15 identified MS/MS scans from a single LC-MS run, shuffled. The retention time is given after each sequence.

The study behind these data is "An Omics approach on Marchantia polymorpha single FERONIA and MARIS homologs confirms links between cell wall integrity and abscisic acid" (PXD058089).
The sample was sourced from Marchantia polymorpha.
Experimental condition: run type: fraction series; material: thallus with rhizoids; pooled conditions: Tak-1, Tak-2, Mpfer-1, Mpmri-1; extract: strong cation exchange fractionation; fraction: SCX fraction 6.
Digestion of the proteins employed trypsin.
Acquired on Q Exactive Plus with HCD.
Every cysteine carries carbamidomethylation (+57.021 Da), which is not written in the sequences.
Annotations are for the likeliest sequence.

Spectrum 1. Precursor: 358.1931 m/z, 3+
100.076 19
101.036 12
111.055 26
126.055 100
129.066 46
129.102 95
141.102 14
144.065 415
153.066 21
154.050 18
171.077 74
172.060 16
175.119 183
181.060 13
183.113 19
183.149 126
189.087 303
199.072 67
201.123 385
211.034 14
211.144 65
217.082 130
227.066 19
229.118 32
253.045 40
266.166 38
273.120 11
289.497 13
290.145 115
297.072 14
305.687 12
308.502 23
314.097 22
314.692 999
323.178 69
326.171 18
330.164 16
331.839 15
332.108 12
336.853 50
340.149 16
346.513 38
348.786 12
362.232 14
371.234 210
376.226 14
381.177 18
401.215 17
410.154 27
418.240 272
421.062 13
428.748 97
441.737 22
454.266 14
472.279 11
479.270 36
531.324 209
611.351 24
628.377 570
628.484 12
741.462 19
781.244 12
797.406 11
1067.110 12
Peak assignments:
y(1)+ +R 175.119
y(2)+ +D 290.145
y(3)+ +K 418.240
y(4)+ +L 531.324
y(4)++ 266.166
y(5)+ +P 628.377
y(5)++ 314.692
y(6)+ +L 741.462
y(6)++ 371.234
y(7)++ +D 428.748
y(8)++ +T 479.270
b(2)+ +DT 217.082
b(3)+ +D 332.108
y(2)-NH3+ 273.120
y(3)-NH3+ 401.215
y(5)-NH3+ 611.351
y(5)-H2O++ 305.687
y(6)-H2O++ 362.232
b(2)-H2O+ 199.072
b(3)-H2O+ 314.097
a(2)+ 189.087
int(LP-CO) 183.149
int(DL-CO) 201.123
int(LP) 211.144
int(DL) 229.118
int(DLP) 326.171
int(TDL) 330.164
int(PLKD) 454.266
Best candidate: DTDLPLKDR
Assignment confidence: 99%
Not ruled out: n/a
RT (min): 35.9

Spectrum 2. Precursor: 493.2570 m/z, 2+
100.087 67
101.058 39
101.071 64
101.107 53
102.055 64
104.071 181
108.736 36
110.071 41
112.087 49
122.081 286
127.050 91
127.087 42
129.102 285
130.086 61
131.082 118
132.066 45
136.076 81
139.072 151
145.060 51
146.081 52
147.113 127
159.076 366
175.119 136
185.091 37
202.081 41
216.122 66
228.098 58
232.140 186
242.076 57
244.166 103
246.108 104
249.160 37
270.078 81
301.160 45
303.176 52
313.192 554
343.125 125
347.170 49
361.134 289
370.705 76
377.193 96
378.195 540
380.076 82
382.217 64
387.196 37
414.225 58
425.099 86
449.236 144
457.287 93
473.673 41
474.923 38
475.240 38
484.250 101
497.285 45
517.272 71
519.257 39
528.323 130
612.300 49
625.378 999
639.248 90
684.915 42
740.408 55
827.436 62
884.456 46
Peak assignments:
y(1)+ +K 147.113
y(2)+ +P 244.166
y(4)+ +GR 457.287
y(5)+ +A 528.323
y(6)+ +P 625.378
y(6)++ 313.192
y(7)+ +D 740.408
y(7)++ 370.705
y(8)+ +S 827.436
y(8)++ 414.225
y(9)+ +G 884.456
b(2)+ +TG 159.076
b(3)+ +S 246.108
b(4)+ +D 361.134
y(1)-H2O+ 129.102
y(1)-NH3+ 130.086
b(3)-H2O+ 228.098
b(4)-H2O+ 343.125
a(2)+ 131.082
p-H2O++ 484.250
int(GS-H2O) 127.050
int(GS) 145.060
int(PAGR) 382.217
immonium K 101.107
immonium R-NH3 112.087
Best candidate: TGSDPAGRPK
Assignment confidence: 99%
Not ruled out: n/a
RT (min): 5.1

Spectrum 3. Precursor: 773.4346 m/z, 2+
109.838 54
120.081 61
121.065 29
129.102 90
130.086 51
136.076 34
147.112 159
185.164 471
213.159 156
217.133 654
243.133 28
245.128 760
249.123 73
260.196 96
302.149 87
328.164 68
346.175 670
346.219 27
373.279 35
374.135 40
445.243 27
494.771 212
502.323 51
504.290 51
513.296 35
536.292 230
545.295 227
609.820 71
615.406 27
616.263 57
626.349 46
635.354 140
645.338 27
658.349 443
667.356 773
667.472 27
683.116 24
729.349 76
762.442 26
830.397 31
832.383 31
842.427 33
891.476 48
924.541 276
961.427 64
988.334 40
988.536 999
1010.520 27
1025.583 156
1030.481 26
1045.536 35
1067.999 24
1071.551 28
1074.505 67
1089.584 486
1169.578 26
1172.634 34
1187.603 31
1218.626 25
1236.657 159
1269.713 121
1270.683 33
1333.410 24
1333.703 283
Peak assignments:
y(1)+ +K 147.112
y(2)+ +L 260.196
y(3)+ +I 373.279
y(4)+ +E 502.323
y(5)+ +I 615.406
y(6)+ +M[Oxidation] 762.442
y(7)+ +E 891.476
y(8)+ +P 988.536
y(8)++ 494.771
y(9)+ +T 1089.584
y(9)++ 545.295
y(10)+ +F 1236.657
y(11)+ +P 1333.703
y(11)++ 667.356
b(2)+ +VI 213.159
y(1)-H2O+ 129.102
y(1)-NH3+ 130.086
y(8)-CH4SO+ 924.541
y(9)-CH4SO+ 1025.583
y(9)-CH4SO++ 513.296
y(9)-H2O++ 536.292
y(10)-H2O++ 609.820
y(11)-CH4SO+ 1269.713
y(11)-CH4SO++ 635.354
y(11)-H2O++ 658.349
a(2)+ 185.164
int(PF-CO) 217.133
int(IE) 243.133
int(PF) 245.128
int(FT) 249.123
int(PFT-H2O) 328.164
int(PFT) 346.175
int(PEM[Oxidation]) 374.135
int(PEM[Oxidation]IE) 616.263
int(PEM[Oxidation]IEI) 729.349
immonium F 120.081
Best candidate: VIPFTPEM[Oxidation]IEILK
Assignment confidence: 99%
Not ruled out: n/a
RT (min): 89.1

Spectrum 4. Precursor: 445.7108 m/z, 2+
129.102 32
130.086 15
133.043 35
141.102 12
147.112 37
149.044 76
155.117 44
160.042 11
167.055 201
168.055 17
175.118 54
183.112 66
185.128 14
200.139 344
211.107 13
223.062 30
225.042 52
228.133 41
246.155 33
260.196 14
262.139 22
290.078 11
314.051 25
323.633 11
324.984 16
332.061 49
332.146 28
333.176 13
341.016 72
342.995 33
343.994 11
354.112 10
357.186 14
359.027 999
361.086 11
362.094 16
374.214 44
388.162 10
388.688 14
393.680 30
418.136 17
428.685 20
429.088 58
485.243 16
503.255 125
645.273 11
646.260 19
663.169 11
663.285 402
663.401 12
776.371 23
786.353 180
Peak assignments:
y(1)+ +R 175.118
y(2)+ +A 246.155
y(3)+ +Q 374.214
y(4)+ +E 503.255
y(5)+ +C 663.285
y(5)++ 332.146
y(6)+ +L 776.371
y(6)++ 388.688
b(2)+ +NL 228.133
b(3)+ +C 388.162
y(3)-NH3+ 357.186
y(4)-H2O+ 485.243
y(5)-NH3+ 646.260
y(5)-NH3++ 323.633
b(2)-NH3+ 211.107
a(2)+ 200.139
int(CEQ) 418.136
immonium C(cam) 133.043
Best candidate: NLCEQAR
Assignment confidence: 99%
Not ruled out: n/a
RT (min): 12.7

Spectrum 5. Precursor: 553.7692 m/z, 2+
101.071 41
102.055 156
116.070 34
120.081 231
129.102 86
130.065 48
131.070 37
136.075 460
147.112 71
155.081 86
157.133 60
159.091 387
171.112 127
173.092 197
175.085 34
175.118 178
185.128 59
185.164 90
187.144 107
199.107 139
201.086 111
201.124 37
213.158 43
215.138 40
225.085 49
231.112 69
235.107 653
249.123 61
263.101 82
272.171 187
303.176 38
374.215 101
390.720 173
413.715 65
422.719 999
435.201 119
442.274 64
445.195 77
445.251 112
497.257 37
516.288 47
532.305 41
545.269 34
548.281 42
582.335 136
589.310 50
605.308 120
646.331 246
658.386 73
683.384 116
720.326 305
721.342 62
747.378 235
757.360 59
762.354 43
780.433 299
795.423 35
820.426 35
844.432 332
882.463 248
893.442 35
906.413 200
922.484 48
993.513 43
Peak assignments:
y(1)+ +R 175.118
y(2)+ +P 272.171
y(4)+ +GI 442.274
y(5)+ +M[Oxidation] 589.310
y(6)+ +G 646.331
y(7)+ +T 747.378
y(8)+ +P 844.432
y(8)++ 422.719
b(2)+ +DF 263.101
y(6)-CH4SO+ 582.335
y(7)-CH4SO+ 683.384
y(8)-CH4SO+ 780.433
y(8)-CH4SO++ 390.720
y(8)-H2O++ 413.715
a(2)+ 235.107
immonium F 120.081
Best candidate: DFPTGM[Oxidation]GIPR
Assignment confidence: 99%
Not ruled out: n/a
RT (min): 59.2

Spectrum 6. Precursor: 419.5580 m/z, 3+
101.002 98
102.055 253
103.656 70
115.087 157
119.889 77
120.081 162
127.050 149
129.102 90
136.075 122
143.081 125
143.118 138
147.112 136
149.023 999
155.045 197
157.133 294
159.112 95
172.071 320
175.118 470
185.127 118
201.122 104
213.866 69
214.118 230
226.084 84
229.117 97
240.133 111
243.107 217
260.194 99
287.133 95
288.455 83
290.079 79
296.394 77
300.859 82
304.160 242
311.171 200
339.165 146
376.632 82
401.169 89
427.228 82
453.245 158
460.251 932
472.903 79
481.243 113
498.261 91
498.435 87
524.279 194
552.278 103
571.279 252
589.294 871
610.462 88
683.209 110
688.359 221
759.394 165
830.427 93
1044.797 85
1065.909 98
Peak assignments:
y(1)+ +R 175.118
y(2)+ +E 304.160
y(4)+ +GV 460.251
y(5)+ +E 589.294
y(6)+ +V 688.359
y(7)+ +A 759.394
y(8)+ +A 830.427
b(2)+ +GN 172.071
b(3)+ +A 243.107
b(5)+ +IA 427.228
b(6)+ +A 498.261
y(2)-NH3+ 287.133
y(5)-H2O+ 571.279
b(2)-NH3+ 155.045
b(3)-NH3+ 226.084
b(4)-NH3+ 339.165
b(6)-NH3+ 481.243
b(7)-NH3+ 552.278
int(AA-CO) 115.087
int(AA) 143.081
int(AI-CO) 157.133
int(AI) 185.127
int(VE-CO) 201.122
int(AAA) 214.118
int(VE) 229.117
immonium E 102.055
Best candidate: GNAIAAAVEGVER
Assignment confidence: 99%
Not ruled out: n/a
RT (min): 71.2

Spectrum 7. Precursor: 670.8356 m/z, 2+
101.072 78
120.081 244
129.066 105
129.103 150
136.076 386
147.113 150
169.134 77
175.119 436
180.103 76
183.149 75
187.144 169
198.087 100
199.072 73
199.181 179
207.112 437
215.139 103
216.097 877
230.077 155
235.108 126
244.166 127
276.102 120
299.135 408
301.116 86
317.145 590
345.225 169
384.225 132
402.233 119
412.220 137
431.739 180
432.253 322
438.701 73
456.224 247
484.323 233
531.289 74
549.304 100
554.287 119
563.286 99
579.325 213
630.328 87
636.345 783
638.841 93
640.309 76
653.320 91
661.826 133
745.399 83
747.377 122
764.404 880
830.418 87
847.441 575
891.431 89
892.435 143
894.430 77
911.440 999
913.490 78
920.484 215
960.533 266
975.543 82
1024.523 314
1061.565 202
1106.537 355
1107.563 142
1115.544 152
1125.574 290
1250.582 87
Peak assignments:
y(1)+ +R 175.119
y(3)+ +GI 345.225
y(4)+ +S 432.253
y(5)+ +F 579.325
y(6)+ +G 636.345
y(7)+ +Q 764.404
y(8)+ +M[Oxidation] 911.440
y(8)++ 456.224
y(9)+ +L 1024.523
y(10)+ +T 1125.574
y(10)++ 563.286
b(2)+ +TN 216.097
b(3)+ +T 317.145
y(7)-NH3+ 747.377
y(8)-CH4SO+ 847.441
y(10)-H2O+ 1107.563
y(10)-CH4SO++ 531.289
y(10)-H2O++ 554.287
b(2)-H2O+ 198.087
b(2)-NH3+ 199.072
b(3)-H2O+ 299.135
b(4)-H2O+ 412.220
p-H2O++ 661.826
int(TL-CO) 187.144
int(FS-CO) 207.112
int(TL) 215.139
int(FS) 235.108
int(M[Oxidation]Q) 276.102
immonium Q 101.072
immonium F 120.081
Best candidate: TNTLM[Oxidation]QGFSGIR
Assignment confidence: 99%
Not ruled out: n/a
RT (min): 59.7

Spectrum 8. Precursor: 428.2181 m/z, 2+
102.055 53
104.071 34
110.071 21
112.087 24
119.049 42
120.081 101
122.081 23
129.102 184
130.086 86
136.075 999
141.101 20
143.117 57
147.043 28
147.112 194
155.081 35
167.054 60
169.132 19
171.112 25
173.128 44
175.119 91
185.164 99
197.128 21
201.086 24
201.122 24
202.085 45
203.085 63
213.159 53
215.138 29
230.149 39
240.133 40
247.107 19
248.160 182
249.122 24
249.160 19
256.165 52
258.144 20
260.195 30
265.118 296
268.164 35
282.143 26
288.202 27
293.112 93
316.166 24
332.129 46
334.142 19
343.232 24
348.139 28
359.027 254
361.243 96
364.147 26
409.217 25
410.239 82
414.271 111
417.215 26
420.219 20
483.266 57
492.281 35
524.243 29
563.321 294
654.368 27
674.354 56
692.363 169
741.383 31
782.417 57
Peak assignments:
y(1)+ +K 147.112
y(2)+ +T 248.160
y(3)+ +L 361.243
y(4)+ +M 492.281
y(5)+ +A 563.321
y(6)+ +E 692.363
b(2)+ +YE 293.112
b(3)+ +A 364.147
y(1)-H2O+ 129.102
y(1)-NH3+ 130.086
y(2)-H2O+ 230.149
y(3)-H2O+ 343.232
y(6)-H2O+ 674.354
a(2)+ 265.118
int(LT-H2O) 197.128
int(EA) 201.086
int(AM) 203.085
int(LT) 215.138
int(AML) 316.166
int(EAM) 332.129
int(AMLT) 417.215
immonium E 102.055
immonium Y 136.075
Best candidate: YEAMLTK
Assignment confidence: 99%
Not ruled out: n/a
RT (min): 33.6

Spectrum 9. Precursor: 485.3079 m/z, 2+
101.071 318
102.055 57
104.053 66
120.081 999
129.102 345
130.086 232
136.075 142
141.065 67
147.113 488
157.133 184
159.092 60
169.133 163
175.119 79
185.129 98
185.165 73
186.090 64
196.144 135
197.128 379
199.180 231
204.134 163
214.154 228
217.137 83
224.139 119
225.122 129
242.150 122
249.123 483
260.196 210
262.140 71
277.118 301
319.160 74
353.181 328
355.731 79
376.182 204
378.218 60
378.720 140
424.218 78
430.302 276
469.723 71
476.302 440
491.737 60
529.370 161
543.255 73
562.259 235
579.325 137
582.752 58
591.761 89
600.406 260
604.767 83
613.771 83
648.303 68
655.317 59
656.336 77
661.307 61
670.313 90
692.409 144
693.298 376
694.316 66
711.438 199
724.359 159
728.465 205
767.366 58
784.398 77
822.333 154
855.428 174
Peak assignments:
y(1)+ +K 147.113
y(2)+ +I 260.196
y(4)+ +GL 430.302
y(5)+ +V 529.370
y(6)+ +A 600.406
y(7)+ +Q 728.465
b(2)+ +QL 242.150
y(1)-H2O+ 129.102
y(1)-NH3+ 130.086
y(7)-NH3+ 711.438
b(2)-H2O+ 224.139
b(2)-NH3+ 225.122
b(3)-NH3+ 353.181
b(4)-NH3+ 424.218
b(6)-H2O+ 579.325
b(7)-H2O+ 692.409
a(1)+ 101.071
a(2)+ 214.154
p-H2O++ 476.302
Best candidate: QLQAVGLIK
Assignment confidence: 99%
Not ruled out: n/a
Probably mixed in: FEMWGDGK/2 at m/z 485.21, with y(2)+ 204.134, b(2)+ 277.118, y(3)+ 319.160, y(4)+ 376.182, y(5)+ 562.259, y(6)+ 693.298
RT (min): 61.6

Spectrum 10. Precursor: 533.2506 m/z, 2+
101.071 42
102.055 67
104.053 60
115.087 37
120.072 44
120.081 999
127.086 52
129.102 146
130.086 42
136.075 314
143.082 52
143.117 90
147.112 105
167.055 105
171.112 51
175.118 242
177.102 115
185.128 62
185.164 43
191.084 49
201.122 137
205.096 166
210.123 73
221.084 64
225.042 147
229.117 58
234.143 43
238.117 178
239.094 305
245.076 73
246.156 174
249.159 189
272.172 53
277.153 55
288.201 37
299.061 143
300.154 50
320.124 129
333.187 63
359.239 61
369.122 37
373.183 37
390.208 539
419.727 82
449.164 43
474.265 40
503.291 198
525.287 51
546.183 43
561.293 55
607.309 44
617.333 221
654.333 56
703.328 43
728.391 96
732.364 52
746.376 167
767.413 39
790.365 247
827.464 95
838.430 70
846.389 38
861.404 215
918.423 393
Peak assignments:
y(1)+ +R 175.118
y(2)+ +A 246.156
y(3)+ +S 333.187
y(4)+ +G 390.208
y(5)+ +L 503.291
y(6)+ +N 617.333
y(7)+ +E 746.376
y(8)+ +D 861.404
y(9)+ +G 918.423
b(2)+ +FG 205.096
b(3)+ +D 320.124
b(4)+ +E 449.164
y(4)-NH3+ 373.183
b(5)-NH3+ 546.183
a(2)+ 177.102
int(LG-CO) 143.117
int(LG) 171.112
int(DE) 245.076
immonium E 102.055
immonium F 120.081
Best candidate: FGDENLGSAR
Assignment confidence: 99%
Not ruled out: n/a
RT (min): 37.6

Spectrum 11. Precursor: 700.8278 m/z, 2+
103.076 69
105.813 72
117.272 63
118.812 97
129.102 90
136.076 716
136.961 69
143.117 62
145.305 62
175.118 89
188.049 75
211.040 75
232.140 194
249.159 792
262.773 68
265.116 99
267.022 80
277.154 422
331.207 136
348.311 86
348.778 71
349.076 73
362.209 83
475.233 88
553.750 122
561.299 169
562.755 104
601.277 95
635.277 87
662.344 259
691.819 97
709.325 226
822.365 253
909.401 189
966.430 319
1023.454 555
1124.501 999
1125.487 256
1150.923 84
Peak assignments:
y(1)+ +R 175.118
y(2)+ +G 232.140
y(3)+ +V 331.207
y(5)+ +TE 561.299
y(6)+ +T 662.344
y(7)+ +C 822.365
y(8)+ +S 909.401
y(9)+ +G 966.430
y(10)+ +G 1023.454
y(11)+ +T 1124.501
y(11)++ 562.755
b(2)+ +LY 277.154
y(11)-H2O++ 553.750
y(12)-H2O++ 635.277
a(2)+ 249.159
p-H2O++ 691.819
int(YT) 265.116
immonium Y 136.076
Best candidate: LYTGGSCTTEVGR
Assignment confidence: 99%
Not ruled out: n/a
RT (min): 37.8

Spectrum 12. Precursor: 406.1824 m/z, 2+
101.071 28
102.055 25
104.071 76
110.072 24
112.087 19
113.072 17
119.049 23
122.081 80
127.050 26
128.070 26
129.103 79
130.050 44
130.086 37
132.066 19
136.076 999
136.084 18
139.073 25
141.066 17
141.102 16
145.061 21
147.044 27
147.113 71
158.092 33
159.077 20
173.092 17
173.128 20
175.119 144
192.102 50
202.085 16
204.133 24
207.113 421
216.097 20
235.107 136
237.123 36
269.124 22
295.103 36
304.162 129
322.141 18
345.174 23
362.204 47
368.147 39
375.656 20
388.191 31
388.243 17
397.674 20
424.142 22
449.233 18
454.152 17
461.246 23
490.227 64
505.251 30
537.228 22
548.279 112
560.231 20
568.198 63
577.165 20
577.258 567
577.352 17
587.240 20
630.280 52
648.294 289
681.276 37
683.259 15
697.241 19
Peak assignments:
y(1)+ +R 175.119
y(2)+ +E 304.162
y(4)+ +GE 490.227
y(5)+ +S 577.258
y(6)+ +A 648.294
b(2)+ +YA 235.107
b(3)+ +S 322.141
y(1)-NH3+ 158.092
y(5)-NH3+ 560.231
y(6)-H2O+ 630.280
a(2)+ 207.113
int(SG-H2O) 127.050
int(AS-H2O) 141.066
int(SG) 145.061
int(AS) 159.077
int(ASG) 216.097
immonium E 102.055
immonium R-NH3 112.087
immonium Y 136.076
Best candidate: YASGEER
Assignment confidence: 98%
Not ruled out: n/a
RT (min): 5.1

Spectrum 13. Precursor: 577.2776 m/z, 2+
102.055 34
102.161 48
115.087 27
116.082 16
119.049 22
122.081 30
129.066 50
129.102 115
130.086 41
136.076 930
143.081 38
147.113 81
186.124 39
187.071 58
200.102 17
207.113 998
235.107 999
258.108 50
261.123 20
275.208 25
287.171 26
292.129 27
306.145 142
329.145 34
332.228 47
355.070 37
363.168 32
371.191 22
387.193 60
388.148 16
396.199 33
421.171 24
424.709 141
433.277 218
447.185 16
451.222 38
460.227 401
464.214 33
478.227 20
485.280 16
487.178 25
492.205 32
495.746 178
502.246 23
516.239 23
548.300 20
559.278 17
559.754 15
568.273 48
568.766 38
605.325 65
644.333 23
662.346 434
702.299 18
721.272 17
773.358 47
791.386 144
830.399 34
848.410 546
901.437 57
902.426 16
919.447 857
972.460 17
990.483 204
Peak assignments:
y(1)+ +K 147.113
y(2)+ +K 275.208
y(3)+ +G 332.228
y(4)+ +T 433.277
y(5)+ +D 548.300
y(6)+ +G 605.325
y(7)+ +G 662.346
y(8)+ +E 791.386
y(8)++ 396.199
y(9)+ +G 848.410
y(9)++ 424.709
y(10)+ +A 919.447
y(10)++ 460.227
y(11)+ +A 990.483
y(11)++ 495.746
b(2)+ +YA 235.107
b(3)+ +A 306.145
b(4)+ +G 363.168
b(5)+ +E 492.205
b(8)+ +GGD 721.272
y(1)-H2O+ 129.102
y(1)-NH3+ 130.086
y(7)-H2O+ 644.333
y(8)-H2O++ 387.193
y(9)-H2O+ 830.399
y(10)-H2O+ 901.437
y(10)-NH3+ 902.426
y(10)-H2O++ 451.222
a(2)+ 207.113
a(5)+ 464.214
p-H2O++ 568.273
p-NH3++ 568.766
int(AA-CO) 115.087
int(AG) 129.066
int(AA) 143.081
int(GK) 186.124
int(GE) 187.071
int(AAG) 200.102
int(AGE) 258.108
int(TGK) 287.171
int(AAGE) 329.145
immonium E 102.055
immonium Y 136.076
Best candidate: YAAGEGGDTGKK
Assignment confidence: 99%
Not ruled out: n/a
RT (min): 5.8

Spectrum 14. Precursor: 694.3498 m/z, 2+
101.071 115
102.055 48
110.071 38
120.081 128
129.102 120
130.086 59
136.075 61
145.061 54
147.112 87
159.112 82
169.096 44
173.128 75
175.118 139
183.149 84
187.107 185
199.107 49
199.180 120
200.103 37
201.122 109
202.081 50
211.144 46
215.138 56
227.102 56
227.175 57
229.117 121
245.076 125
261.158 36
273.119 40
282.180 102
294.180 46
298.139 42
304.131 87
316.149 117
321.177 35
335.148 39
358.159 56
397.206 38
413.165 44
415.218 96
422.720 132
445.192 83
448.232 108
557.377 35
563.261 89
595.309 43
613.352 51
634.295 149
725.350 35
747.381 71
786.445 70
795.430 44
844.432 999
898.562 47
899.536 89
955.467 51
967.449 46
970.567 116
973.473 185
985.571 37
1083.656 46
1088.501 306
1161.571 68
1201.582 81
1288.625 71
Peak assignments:
y(1)+ +R 175.118
y(2)+ +C 335.148
y(3)+ +I 448.232
y(4)+ +D 563.261
y(5)+ +A 634.295
y(6)+ +L 747.381
y(7)+ +P 844.432
y(7)++ 422.720
y(8)+ +E 973.473
y(9)+ +D 1088.501
y(10)+ +L 1201.582
y(11)+ +S 1288.625
b(2)+ +VS 187.107
b(4)+ +LD 415.218
y(8)-H2O+ 955.467
b(2)-H2O+ 169.096
b(3)-H2O+ 282.180
b(4)-H2O+ 397.206
a(2)+ 159.112
int(SL-CO) 173.128
int(PL-CO) 183.149
int(EP-CO) 199.107
int(SL) 201.122
int(PL) 211.144
int(EP) 227.102
int(LD) 229.117
int(DE) 245.076
int(SLD-H2O) 298.139
int(SLD) 316.149
int(LDE) 358.159
int(SLDE) 445.192
immonium E 102.055
Best candidate: VSLDEPLADICR
Assignment confidence: 99%
Not ruled out: n/a
RT (min): 79.2

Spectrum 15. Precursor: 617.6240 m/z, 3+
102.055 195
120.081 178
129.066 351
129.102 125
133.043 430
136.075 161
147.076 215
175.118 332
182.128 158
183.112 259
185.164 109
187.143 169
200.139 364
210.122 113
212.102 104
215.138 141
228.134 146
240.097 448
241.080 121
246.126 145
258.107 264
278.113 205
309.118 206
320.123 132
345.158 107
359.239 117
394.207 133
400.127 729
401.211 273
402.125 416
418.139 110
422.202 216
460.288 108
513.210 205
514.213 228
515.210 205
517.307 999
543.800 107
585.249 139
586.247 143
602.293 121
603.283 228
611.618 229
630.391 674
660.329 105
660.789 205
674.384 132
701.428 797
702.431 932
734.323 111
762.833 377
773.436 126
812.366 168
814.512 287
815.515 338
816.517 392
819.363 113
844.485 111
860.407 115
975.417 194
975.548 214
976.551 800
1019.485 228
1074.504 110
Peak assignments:
y(1)+ +R 175.118
y(3)+ +PE 401.211
y(7)+ 860.407
y(9)+ +VD 1074.504
y(11)++ +DM 660.789
y(12)++ +F 734.323
y(13)++ +G 762.833
y(14)++ +V 812.366
b(2)+ +QV 228.134
b(2)-H2O+ 210.122
a(2)+ 200.139
p-H2O+++ 611.618
immonium E 102.055
immonium F 120.081
Best candidate: QVVGFDMVDDESKPER
Assignment confidence: 99%
Not ruled out: n/a
Probably mixed in: EQCLALGTALR/2 at m/z 616.33, with b(2)+ 258.107, y(3)+ 359.239, b(3)+ 418.139, y(4)+ 460.288, y(5)+ 517.307, y(6)+ 630.391, y(7)+ 701.428, y(8)+ 814.512
RT (min): 66.3